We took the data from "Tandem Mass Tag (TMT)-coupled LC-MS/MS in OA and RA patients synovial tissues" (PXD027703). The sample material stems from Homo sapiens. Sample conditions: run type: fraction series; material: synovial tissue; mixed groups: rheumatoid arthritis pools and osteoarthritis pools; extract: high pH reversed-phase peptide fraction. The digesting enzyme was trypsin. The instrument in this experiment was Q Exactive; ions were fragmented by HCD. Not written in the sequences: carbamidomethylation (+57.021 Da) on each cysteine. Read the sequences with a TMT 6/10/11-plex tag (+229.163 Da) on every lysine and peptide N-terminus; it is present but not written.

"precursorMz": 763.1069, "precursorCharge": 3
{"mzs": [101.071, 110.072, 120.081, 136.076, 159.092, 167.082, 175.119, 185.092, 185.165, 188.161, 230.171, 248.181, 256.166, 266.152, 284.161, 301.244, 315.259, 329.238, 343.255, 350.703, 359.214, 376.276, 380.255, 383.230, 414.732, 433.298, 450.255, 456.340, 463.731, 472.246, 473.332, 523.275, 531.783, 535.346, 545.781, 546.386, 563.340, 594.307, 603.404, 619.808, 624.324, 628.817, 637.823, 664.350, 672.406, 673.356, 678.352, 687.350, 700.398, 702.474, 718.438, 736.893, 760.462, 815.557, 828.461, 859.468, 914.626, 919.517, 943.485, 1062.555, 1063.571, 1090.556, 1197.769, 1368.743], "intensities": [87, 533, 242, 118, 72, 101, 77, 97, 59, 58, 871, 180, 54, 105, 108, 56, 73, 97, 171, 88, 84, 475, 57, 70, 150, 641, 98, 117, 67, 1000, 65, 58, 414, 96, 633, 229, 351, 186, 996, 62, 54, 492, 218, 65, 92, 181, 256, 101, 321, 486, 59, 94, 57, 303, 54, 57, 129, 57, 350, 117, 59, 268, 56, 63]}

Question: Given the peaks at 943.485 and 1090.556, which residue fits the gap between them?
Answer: Peak-to-peak difference 147.071; matches phenylalanine (F), residue mass 147.068.

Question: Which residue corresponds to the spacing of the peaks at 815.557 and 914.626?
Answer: The distance between the peaks is 99.069, which fits the residue mass of valine (V), 99.068.

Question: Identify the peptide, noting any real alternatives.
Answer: {"YGLHQDFPSVVLVGLGK": "90%"}

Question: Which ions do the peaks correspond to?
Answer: Imm-Q = 101.071; Imm-H = 110.072; Imm-F = 120.081; Imm-Y = 136.076; int(PS-H2O) = 167.082; int(PS) = 185.092; tag ion = 230.171; int(PSV-H2O) = 266.152; int(PSV) = 284.161; b4^2+ = 350.703; y1 = 376.276; int(PSVV) = 383.230; b5^2+ = 414.732; y2 = 433.298; b2 = 450.255; b6-NH3^2+ = 463.731; b6^2+ = 472.246; a3 = 535.346; b7^2+ = 545.781; y3 = 546.386; b3 = 563.340; b8^2+ = 594.307; y4 = 603.404; b9-H2O^2+ = 628.817; b9^2+ = 637.823; a4 = 672.406; b10-H2O^2+ = 678.352; b4 = 700.398; y5 = 702.474; b11^2+ = 736.893; y6 = 815.557; b5 = 828.461; y7 = 914.626; b6 = 943.485; a7 = 1062.555; b7 = 1090.556; y10 = 1197.769

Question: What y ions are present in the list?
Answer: y1, y2, y3, y4, y5, y6, y7 and y10.